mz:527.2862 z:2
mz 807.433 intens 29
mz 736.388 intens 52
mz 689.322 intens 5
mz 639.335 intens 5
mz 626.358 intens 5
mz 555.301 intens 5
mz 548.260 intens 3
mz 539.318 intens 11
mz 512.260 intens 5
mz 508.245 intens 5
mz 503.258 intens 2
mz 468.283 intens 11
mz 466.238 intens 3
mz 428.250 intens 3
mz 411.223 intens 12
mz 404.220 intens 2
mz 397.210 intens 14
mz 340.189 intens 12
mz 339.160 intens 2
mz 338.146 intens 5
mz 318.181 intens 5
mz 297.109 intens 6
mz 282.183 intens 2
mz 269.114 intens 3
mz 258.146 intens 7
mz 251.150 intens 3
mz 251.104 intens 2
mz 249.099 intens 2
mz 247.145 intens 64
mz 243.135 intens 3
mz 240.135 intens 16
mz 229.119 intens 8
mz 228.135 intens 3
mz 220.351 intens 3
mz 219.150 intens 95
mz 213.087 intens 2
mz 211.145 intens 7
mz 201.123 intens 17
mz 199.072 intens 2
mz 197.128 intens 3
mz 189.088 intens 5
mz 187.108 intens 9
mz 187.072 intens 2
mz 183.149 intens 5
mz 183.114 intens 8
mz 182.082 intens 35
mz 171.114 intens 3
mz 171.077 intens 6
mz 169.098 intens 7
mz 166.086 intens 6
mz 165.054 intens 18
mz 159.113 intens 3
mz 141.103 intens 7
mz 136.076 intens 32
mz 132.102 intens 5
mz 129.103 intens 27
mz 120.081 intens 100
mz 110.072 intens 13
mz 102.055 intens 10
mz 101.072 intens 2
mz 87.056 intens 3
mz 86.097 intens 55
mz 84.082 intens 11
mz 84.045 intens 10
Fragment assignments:
182.082  y1 +Y
269.114  y2 +S
397.210  y3 +K
639.335  y5 +LE
736.388  y6 +P
807.433  y7 +A
404.220  y7++
247.145  b2 +FV
318.181  b3 +A
251.104  y2-H2O
508.245  y4-H2O
219.150  a2
141.103  internal AP-CO
169.098  internal AP
171.114  internal VA
183.149  internal PL-CO
211.145  internal PL
240.135  internal EK-H2O
243.135  internal LE
258.146  internal EK
282.183  internal APL
340.189  internal PLE
411.223  internal APLE
468.283  internal PLEK
84.045  immonium E-H2O
84.082  immonium K-NH3
86.097  immonium L/I
102.055  immonium E
120.081  immonium F
136.076  immonium Y
Best match: FVAPLEKSY (confidence 0.99)
Mods: none
Theoretical neutral mass: 1052.5542 Da
Explained intensity: 75%
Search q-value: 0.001
Source protein: Pigment epithelium-derived factor (SERPINF1, P36955)
Location: 154-162
Taxon: Homo sapiens
Measured neutral mass: 1052.558 Da
Order not shown by the fragments: F1-V2, L5-E6

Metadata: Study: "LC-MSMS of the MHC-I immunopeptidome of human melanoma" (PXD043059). The sample under study is from Homo sapiens. The spectra come from peptides that were not subjected to protease digestion. MS/MS acquired on orbitrap.